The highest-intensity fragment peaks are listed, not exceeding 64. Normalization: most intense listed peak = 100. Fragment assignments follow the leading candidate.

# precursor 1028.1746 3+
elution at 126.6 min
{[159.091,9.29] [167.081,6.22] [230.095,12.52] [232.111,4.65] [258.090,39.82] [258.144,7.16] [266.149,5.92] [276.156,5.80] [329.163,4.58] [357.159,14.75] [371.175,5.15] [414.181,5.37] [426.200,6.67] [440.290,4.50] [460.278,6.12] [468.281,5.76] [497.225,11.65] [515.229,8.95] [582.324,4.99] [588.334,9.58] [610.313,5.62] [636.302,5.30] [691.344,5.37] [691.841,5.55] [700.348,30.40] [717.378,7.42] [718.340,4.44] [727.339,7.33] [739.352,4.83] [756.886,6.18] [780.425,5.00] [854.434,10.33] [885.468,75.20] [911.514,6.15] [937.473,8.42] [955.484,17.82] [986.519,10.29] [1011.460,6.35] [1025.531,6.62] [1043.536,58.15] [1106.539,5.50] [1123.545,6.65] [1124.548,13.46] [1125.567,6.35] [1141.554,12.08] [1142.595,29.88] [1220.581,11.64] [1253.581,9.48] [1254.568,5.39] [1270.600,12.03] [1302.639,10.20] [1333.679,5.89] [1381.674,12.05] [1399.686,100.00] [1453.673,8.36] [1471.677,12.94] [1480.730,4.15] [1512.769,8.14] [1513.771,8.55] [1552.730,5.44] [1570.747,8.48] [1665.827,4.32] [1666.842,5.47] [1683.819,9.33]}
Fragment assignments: 276.156 (y2 +EK) | 460.278 (y4 +AL) | 588.334 (y5 +Q) | 717.378 (y6 +E) | 885.468 (y8 +PA) | 986.519 (y9 +T) | 1043.536 (y10 +G) | 1142.595 (y11 +V) | 1302.639 (y12 +C[+57.0215]) | 1399.686 (y13 +P) | 700.348 (y13^2) | 1512.769 (y14 +L) | 756.886 (y14^2) | 258.144 (b3 +SLG) | 468.281 (b5 +PL) | 582.324 (b7 +GG) | 854.434 (b10 +GSQ) | 955.484 (b11 +T) | 1141.554 (b12 +W) | 1270.600 (b13 +E) | 1471.677 (b16 +GSG) | 1570.747 (b17 +V) | 1683.819 (b18 +L) | 1025.531 (y10-18) | 1125.567 (y11-17) | 1381.674 (y13-18) | 691.344 (y13-18^2) | 691.841 (y13-17^2) | 1106.539 (y21-17^2) | 937.473 (b11-18) | 1123.545 (b12-18) | 1253.581 (b13-17) | 1453.673 (b16-18) | 1552.730 (b17-18) | 1665.827 (b18-18) | 230.095 (int(PC[+57.0215]-28)) | 258.090 (int(PC[+57.0215])) | 357.159 (int(PC[+57.0215]V)) | 371.175 (int(LPC[+57.0215])) | 414.181 (int(PC[+57.0215]VG)) | 426.200 (int(PAEQ)) | 515.229 (int(PC[+57.0215]VGT)) | 159.091 (imm. W) | 1513.771 (y14 isotope) | 1666.842 (b18-18 isotope)
Likeliest peptide: SLGPLGGGSQTWEGSGVLPC[+57.0215]VGTPAEQALEK, probability 0.99
Modified residues: carbamidomethylation on C20; Formula: C133H212N36O46S; Theoretical neutral mass: 3081.5077 Da; Share of listed intensity explained: 84%; Bonds covered: 19 of 30; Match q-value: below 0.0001; Protein match: Retinol-binding protein 3 (RBP3, P10745); Species: Homo sapiens; Order taken from the database: S1-G3, P4-L5, G8-Q10, G14-G16, P24-A25, A28-L29, E30-K31

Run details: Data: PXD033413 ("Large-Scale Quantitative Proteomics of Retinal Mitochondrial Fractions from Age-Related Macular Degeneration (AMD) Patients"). The sample was taken from Homo sapiens. Conditions of this sample: material: retinal pigment epithelium, organelle-enriched fraction; clinical group: no AMD (Minnesota Grading System stage 1). Proteins were cut into peptides with trypsin. Acquisition was done on Orbitrap Fusion Lumos.